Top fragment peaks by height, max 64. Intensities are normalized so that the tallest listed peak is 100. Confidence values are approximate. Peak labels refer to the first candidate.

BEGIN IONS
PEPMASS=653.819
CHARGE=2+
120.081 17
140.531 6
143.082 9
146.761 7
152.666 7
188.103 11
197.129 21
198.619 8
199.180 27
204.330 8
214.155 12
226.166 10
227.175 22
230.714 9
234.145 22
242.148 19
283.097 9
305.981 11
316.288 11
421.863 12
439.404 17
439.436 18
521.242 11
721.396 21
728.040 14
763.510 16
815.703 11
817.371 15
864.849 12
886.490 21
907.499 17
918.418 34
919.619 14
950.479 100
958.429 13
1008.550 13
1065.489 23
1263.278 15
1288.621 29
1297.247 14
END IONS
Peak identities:
* 234.145 = y2 +SK
* 817.371 = y7
* 918.418 = y8 +T
* 1065.489 = y9 +F
* 242.148 = b2 +QL
* 214.155 = a2
* 120.081 = imm F
Proposed peptides:
1) QLFTGFSYESK | 0.90
Modifications: none; Elemental formula: C61H87N13O19; Monoisotopic mass: 1305.6241 Da; Matched intensity: 21%; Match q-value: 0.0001; Order taken from the database: Q1-L2, G5-E9, S10-K11

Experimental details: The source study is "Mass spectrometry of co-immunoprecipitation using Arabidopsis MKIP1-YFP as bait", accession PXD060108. Organism(s): Arabidopsis thaliana. Experimental condition: strain: Col-0; extract: anti-YFP co-immunoprecipitate. For digestion, trypsin was used. Instrument of acquisition: Q Exactive. Fragment m/z values are singly charged equivalents where a charge could be assigned, and as recorded otherwise.